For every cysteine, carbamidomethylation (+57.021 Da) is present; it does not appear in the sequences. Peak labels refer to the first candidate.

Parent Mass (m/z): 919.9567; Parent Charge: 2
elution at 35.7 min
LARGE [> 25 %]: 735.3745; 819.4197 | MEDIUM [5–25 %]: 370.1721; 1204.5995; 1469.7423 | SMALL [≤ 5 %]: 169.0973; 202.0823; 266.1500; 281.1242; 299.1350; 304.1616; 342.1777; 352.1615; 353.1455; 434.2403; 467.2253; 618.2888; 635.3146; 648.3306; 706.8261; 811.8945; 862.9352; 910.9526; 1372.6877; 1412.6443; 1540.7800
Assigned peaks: 304.16 y2+ +RE | 648.33 y6+ | 1204.60 y11+ | 1372.69 y13+ +PA | 1469.74 y14+ +P | 735.37 y14++ | 1540.78 y15+ +A | 819.42 y16++ +P | 862.94 y17++ +S | 202.08 b2+ +NS | 299.14 b3+ +P | 370.17 b4+ +A | 467.23 b5+ +P | 635.31 b7+ +PA | 281.12 b3-H2O+ | 352.16 b4-H2O+ | 353.15 b4-NH3+ | 618.29 b7-NH3+ | 342.18 a4+ | 910.95 prec-H2O++ | 169.10 int(PA) | 266.15 int(PAP) | 434.24 int(PAPPA)
Top candidate: NSPAPPAPMQSISSGIRE, 90%
Molecular formula: C77H127N23O27S
Theoretical neutral mass: 1837.8992 Da
Error: -0.2 ppm
Matched intensity: 96%
Bond coverage: 8 of 17
Precursor neutral mass: 1837.899 Da
Residues whose order the peaks leave open: P6-A7, P8-I12, S13-I16, R17-E18

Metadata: The technique used to fragment the peptides was HCD. These are synthetic peptides, not a digest.